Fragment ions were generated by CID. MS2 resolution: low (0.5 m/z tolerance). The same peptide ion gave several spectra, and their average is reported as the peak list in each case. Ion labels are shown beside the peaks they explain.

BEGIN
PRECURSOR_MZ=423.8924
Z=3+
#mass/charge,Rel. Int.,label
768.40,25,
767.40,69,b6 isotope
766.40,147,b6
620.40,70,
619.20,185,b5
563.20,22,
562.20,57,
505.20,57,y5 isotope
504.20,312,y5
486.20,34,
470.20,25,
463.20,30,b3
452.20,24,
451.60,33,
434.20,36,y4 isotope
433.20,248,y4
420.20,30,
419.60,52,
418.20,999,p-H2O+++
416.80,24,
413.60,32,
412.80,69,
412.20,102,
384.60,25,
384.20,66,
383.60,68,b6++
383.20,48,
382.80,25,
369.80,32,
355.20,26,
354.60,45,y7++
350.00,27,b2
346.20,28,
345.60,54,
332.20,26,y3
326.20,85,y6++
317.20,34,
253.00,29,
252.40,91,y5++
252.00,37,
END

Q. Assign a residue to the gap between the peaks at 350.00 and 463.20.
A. The match is leucine or isoleucine (L/I): gap 113.20, residue mass 113.08.

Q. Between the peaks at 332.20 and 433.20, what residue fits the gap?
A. The observed gap, 101.00, agrees with the residue mass of threonine (T), 101.05.

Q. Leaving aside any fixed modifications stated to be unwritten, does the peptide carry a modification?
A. The answer is no.

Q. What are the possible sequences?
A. WYLVGFATNAK - 0.99

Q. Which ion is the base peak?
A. m/z 418.20 is p-H2O+++: the whole peptide after loss of water.